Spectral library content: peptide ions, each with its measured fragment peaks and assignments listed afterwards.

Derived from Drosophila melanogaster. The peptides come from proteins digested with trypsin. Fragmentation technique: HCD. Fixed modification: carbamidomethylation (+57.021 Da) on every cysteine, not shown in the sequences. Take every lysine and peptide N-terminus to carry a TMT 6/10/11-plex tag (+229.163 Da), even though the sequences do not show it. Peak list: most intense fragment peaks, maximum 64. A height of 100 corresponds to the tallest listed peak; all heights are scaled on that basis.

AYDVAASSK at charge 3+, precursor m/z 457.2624
110.071 <4%>;
112.087 <4%>;
115.087 <6%>;
116.071 <3%>;
120.081 <4%>;
136.076 <3%> = imm(Y);
140.082 <2%>;
143.082 <2%>;
158.093 <5%>;
159.077 <3%>;
173.150 <5%>;
175.119 <13%>;
176.160 <3%>;
186.153 <3%>;
188.160 <2%>;
230.170 <53%> = cleaved tag;
255.146 <7%>;
257.166 <3%>;
272.172 <3%>;
273.213 <4%> = a1;
301.208 <8%> = b1;
315.260 <20%>;
316.263 <26%>;
329.239 <2%>;
342.271 <3%>;
343.255 <46%>;
343.274 <6%>;
344.213 <5%>;
344.258 <64%>;
358.229 <3%>;
376.276 <18%> = y1;
386.261 <2%>;
400.276 <4%>;
415.251 <2%>;
428.344 <2%>;
429.305 <3%>;
429.347 <10%>;
436.276 <2%> = a2;
463.309 <22%> = y2;
464.271 <9%> = b2;
473.366 <2%>;
507.313 <3%>;
513.360 <3%>;
514.320 <4%>;
514.364 <3%>;
528.336 <4%>;
529.339 <4%>;
532.331 <2%> = y3-H2O;
550.341 <22%> = y3;
579.299 <100%> = b3;
584.434 <3%>;
603.367 <3%> = y4-H2O;
621.378 <12%> = y4;
642.423 <5%>;
650.372 <5%> = a4;
678.367 <31%> = b4;
684.424 <2%>;
692.416 <3%> = y5;
721.409 <2%> = a5;
749.404 <13%> = b5;
755.376 <4%>;
755.460 <9%>;
758.385 <3%>;
758.470 <7%>
Posterior probability: 0.99